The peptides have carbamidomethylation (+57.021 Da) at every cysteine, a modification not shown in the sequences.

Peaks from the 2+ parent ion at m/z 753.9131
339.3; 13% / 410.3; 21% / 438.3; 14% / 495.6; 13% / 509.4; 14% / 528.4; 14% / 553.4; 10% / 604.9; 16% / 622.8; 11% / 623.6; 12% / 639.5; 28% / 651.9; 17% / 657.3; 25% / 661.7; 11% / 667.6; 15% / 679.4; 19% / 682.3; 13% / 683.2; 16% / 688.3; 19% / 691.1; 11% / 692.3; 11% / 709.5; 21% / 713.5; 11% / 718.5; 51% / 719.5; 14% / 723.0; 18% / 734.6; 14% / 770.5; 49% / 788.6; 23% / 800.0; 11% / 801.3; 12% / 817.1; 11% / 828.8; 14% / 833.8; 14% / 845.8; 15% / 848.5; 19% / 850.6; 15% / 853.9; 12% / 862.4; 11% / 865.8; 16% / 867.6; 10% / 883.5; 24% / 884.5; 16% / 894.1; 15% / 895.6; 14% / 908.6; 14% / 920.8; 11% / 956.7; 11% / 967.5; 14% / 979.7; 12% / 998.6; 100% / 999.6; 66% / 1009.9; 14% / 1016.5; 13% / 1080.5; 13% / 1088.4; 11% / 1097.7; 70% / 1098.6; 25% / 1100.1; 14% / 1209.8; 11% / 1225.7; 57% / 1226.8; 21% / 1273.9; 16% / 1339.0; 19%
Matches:
- APIQVDILEFFSK | 99%
Mods: none
Molecular formula: C72H111N15O20
Mass error: -0.9 ppm
Intensity explained: 49%
Species: Mesomycoplasma hyopneumoniae
Fragment matches: [(410.3, "b4"), (509.4, "b5"), (528.4, "y4"), (657.3, "y5"), (709.5, "a7 or y12-H2O²⁺"), (718.5, "y12²⁺"), (770.5, "y6"), (850.6, "b8"), (883.5, "y7"), (884.5, "y7+i"), (979.7, "b9"), (998.6, "y8"), (999.6, "y8+i"), (1097.7, "y9"), (1098.6, "y9+i"), (1225.7, "y10"), (1226.8, "y10+i"), (1273.9, "b11")]

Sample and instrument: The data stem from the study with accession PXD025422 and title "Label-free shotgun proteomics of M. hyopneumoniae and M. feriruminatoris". Species in the dataset: Mesomycoplasma hyopneumoniae 232 and Mycoplasma feriruminatoris. Experimental condition: strain: 232; material: cells; medium: Hayflick medium without glucose with 0.5% sodium pyruvate; time: 48 h growth. The digest was prepared with trypsin. The instrument in this experiment was LTQ Orbitrap Velos; ions were fragmented by CID. Fragments were measured at unit resolution, so match them within 0.5 m/z.